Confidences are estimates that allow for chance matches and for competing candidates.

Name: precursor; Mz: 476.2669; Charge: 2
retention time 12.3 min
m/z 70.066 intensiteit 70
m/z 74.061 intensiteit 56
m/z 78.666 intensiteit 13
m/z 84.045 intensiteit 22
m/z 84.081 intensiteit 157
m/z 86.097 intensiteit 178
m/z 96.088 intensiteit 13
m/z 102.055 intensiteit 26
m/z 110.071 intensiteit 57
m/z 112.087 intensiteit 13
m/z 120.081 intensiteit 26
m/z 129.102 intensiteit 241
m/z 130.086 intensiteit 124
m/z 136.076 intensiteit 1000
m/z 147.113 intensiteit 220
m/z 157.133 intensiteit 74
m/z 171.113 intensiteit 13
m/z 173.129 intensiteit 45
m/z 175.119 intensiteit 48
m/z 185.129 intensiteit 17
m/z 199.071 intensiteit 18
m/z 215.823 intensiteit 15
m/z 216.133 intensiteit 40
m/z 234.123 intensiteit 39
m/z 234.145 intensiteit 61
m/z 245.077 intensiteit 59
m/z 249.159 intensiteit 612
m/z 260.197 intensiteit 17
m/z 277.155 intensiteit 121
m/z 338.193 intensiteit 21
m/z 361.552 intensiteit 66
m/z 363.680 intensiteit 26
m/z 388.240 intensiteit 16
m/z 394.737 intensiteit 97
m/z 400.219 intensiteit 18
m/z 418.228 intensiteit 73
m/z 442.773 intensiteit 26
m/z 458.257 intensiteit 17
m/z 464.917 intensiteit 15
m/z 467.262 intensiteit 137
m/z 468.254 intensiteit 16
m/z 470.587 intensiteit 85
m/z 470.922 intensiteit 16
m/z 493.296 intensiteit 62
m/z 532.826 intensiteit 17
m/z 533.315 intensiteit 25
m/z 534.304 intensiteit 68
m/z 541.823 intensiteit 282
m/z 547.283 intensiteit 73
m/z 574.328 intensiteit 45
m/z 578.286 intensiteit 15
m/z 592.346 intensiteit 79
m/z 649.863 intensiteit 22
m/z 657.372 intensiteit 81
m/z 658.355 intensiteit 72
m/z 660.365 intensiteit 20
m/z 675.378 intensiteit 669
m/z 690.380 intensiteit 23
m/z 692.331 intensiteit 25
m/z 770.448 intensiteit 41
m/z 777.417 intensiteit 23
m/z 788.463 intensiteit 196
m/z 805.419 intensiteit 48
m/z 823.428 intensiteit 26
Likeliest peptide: YLTRPSSK
How sure: very strong
PTMs: none
Monoisotopic mass: 950.5185 Da
Bond coverage: 6 of 7
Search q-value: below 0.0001
Precursor neutral mass: 950.519 Da
Order taken from the database: P5-S6
Peak labels: imm. Y = 136.076; y6 = 675.378; a2 = 249.159; y1-H2O = 129.102; y1 = 147.113; y7 = 788.463; imm. L/I = 86.097; imm. K-NH3 = 84.081; precursor-H2O++ = 467.262; y1-NH3 = 130.086; b2 = 277.155; y7++ = 394.737; y6-H2O = 657.372; y4 = 418.228; y6-NH3 = 658.355; imm. P = 70.066; b4 = 534.304; y2 = 234.145; imm. T = 74.061; b7 = 805.419; y5 = 574.328; y7-H2O = 770.448; y2-H2O = 216.133; y6++ = 338.193; y4-H2O = 400.219; imm. R-NH3 = 112.087

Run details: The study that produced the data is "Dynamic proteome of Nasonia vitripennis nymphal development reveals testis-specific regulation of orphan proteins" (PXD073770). The specimen is from Nasonia vitripennis. Protease for the digest: trypsin. Spectra were acquired on Q Exactive HF.